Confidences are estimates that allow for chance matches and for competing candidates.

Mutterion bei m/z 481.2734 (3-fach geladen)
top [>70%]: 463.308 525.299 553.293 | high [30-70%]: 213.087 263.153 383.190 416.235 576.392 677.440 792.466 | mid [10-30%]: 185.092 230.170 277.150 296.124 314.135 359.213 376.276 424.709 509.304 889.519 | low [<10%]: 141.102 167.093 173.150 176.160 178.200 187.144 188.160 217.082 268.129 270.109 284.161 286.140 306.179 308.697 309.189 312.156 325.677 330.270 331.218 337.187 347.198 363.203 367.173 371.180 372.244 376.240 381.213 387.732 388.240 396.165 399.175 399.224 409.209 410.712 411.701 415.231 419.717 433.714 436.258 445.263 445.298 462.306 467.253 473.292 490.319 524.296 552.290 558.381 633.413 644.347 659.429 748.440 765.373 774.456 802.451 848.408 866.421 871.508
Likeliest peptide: [+229.1629]-EGHPDTLSK[+229.1629] 99%
Calculated monoisotopic mass: 1440.7978 Da
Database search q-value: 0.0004
Source protein: Protein S100-A9 (S100a9, P31725)
Species: Mus musculus
Neutral mass: 1440.798 Da
Residues the ladder does not order: none
Interpreted peaks:
  185.092 internal PD-CO
  213.087 internal PD
  217.082 internal DT
  230.170 intact tag
  277.150 b_3^2+
  296.124 internal PDT-H2O
  314.135 internal PDT
  325.677 b_4^2+
  331.218 a_1
  359.213 b_1
  376.276 y_1
  383.190 b_5^2+
  387.732 y_5-H2O^2+
  388.240 a_2
  416.235 b_2
  424.709 b_6-H2O^2+
  433.714 b_6^2+
  436.258 y_6-H2O^2+
  445.263 y_6^2+
  445.298 y_2-H2O
  463.308 y_2
  525.299 a_3
  553.293 b_3
  558.381 y_3-H2O
  576.392 y_3
  659.429 y_4-H2O
  677.440 y_4
  765.373 b_5
  774.456 y_5-H2O
  792.466 y_5
  848.408 b_6-H2O
  866.421 b_6
  871.508 y_6-H2O
  889.519 y_6

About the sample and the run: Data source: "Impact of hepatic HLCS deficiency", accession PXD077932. The origin of the sample is Mus musculus. Experimental condition: run type: fraction series; material: liver; genotype: Hlcs floxed; time: 24 h fasted; tmt mix: eGFP-injected control and iCre-injected Hlcs liver knockout; fraction: 19. Digestion was done with trypsin. Data were collected with HCD fragmentation on Orbitrap Fusion Lumos.